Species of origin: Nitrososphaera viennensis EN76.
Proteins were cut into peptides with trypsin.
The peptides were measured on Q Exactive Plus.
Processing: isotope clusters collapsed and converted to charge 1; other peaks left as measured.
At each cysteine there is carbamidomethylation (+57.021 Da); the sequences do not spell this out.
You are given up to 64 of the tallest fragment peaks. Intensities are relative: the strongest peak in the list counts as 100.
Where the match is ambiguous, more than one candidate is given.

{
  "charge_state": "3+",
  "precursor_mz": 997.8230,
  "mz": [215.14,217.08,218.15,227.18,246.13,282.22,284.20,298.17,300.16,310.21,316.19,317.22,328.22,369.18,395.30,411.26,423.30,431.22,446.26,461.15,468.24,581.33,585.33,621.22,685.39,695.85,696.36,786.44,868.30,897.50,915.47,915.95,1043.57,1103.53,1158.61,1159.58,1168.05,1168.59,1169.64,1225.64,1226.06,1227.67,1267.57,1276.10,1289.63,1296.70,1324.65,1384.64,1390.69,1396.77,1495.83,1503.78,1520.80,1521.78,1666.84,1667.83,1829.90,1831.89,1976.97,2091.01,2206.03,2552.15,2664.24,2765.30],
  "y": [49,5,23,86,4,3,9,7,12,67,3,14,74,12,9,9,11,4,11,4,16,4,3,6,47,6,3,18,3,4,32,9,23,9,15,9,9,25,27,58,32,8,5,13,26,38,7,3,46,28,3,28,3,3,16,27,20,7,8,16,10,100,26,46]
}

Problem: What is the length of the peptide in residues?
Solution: 26 residues.

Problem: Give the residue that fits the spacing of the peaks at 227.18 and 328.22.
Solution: Subtraction gives 101.04, which matches the residue mass of threonine (T) (101.05).

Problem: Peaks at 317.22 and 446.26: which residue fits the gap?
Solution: Difference 129.04, in line with glutamate (E) (residue mass 129.04).

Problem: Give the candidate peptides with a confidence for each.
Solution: ILTLTDEDNFYYLTMDKETPAAEVAK - 0.99

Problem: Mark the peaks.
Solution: y2 at 218.15; y3 at 317.22; y4 at 446.26; y7 at 685.39; y9 at 915.47; y10 at 1043.57; y11 at 1158.61; y12 at 1289.63; y13 at 1390.69; y13^2 at 695.85; y14 at 1503.78; y15 at 1666.84; y16 at 1829.90; y17 at 1976.97; y18 at 2091.01; y20^2 at 1168.05; y22^2 at 1276.10; y23 at 2664.24; y24 at 2765.30; b2 at 227.18; b3 at 328.22; b7 at 786.44; b18 at 2206.03; b18^2 at 1103.53; y22-NH3^2 at 1267.57; b3-H2O at 310.21; b4-H2O at 423.30; int. LT at 215.14; int. TD at 217.08; int. TLT-H2O at 298.17; int. AEV at 300.16; int. TLT at 316.19; int. PAAE at 369.18; int. TLTD at 431.22; int. TDED at 461.15; int. PAAEV at 468.24; y15 13C at 1667.83